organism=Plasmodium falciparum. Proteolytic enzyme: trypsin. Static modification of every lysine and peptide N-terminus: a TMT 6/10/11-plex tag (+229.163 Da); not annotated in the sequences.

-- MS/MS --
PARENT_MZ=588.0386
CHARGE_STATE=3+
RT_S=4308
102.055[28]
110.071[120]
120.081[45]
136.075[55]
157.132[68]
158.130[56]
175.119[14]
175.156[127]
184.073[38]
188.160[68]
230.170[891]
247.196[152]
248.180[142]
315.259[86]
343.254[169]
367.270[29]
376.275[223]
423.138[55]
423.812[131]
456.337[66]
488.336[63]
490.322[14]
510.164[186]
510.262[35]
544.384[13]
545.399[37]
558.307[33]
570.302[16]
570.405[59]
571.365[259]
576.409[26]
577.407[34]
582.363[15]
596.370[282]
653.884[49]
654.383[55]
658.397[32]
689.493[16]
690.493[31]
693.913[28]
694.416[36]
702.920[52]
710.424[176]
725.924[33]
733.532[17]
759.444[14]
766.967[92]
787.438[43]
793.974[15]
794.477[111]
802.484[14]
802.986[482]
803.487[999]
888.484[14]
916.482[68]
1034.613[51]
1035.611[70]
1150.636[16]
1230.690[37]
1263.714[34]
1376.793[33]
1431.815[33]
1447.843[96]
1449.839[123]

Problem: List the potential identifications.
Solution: LLDSEELKK
Match probability: 0.99

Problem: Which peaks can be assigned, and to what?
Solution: 230.170 (intact tag) | 596.370 (y6^2) | 571.365 (b3) | 376.275 (y1) | 710.424 (y8^2) | 343.254 (b1) | 423.812 (y3^2) | 315.259 (a1) | 916.482 (b6) | 456.337 (b2) | 488.336 (y4^2) | 654.383 (y7^2 iso1) | 653.884 (y7^2) | 787.438 (b5) | 694.416 (b8^2 iso1) | 658.397 (b4) | 367.270 (y2^2) | 102.055 (E immonium) | 693.913 (b8^2) | 733.532 (y2) | 582.363 (prec-NH3^3) | 759.444 (a5) | 888.484 (a6)

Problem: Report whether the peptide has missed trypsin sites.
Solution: The sequence shows 1: after K8.